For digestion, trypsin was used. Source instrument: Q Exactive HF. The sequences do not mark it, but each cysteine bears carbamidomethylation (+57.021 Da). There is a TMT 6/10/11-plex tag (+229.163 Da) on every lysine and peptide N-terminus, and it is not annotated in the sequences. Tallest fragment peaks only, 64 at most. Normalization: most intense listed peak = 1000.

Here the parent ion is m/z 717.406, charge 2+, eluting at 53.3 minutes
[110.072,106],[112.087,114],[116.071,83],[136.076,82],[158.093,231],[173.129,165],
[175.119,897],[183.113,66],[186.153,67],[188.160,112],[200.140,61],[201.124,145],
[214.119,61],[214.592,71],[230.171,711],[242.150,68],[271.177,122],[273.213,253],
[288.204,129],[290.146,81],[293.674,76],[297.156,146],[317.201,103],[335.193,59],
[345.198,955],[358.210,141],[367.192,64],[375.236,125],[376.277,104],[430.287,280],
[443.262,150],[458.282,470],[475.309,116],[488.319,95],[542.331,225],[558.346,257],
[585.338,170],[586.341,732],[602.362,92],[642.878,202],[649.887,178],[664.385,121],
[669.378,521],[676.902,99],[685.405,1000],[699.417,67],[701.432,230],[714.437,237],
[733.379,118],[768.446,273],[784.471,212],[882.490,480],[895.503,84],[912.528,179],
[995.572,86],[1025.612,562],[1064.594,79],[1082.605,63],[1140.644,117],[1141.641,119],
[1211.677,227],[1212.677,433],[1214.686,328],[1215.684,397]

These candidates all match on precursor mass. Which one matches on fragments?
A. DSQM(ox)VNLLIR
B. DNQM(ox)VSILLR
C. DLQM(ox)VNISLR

C
Per candidate, the matched b and y ions number 3 for A, 3 for B and 10 for C.

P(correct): 0.99
Fragment ions: p-CH4SO^2 = 685.405 | b(1) = 345.198 | y(1) = 175.119 | b(3) = 586.341 | cleaved tag = 230.171 | y(9)-CH4SO = 1025.612 | b(4)-CH4SO = 669.378 | b(6)-CH4SO = 882.490 | b(2) = 458.282 | a(2) = 430.287 | b(5)-CH4SO = 768.446 | a(3) = 558.346 | y(1)-NH3 = 158.093 | y(6) = 701.432 | y(7)-CH4SO = 784.471 | y(8)-CH4SO = 912.528 | y(5)-NH3 = 585.338 | y(3)-NH3 = 358.210 | y(2) = 288.204 | y(3) = 375.236 | y(2)-NH3 = 271.177 | b(4) = 733.379 | immonium R-NH3 = 112.087 | a(1) = 317.201 | y(4) = 488.319 | y(5) = 602.362 | b(7)-CH4SO = 995.572 | b(8)-CH4SO = 1082.605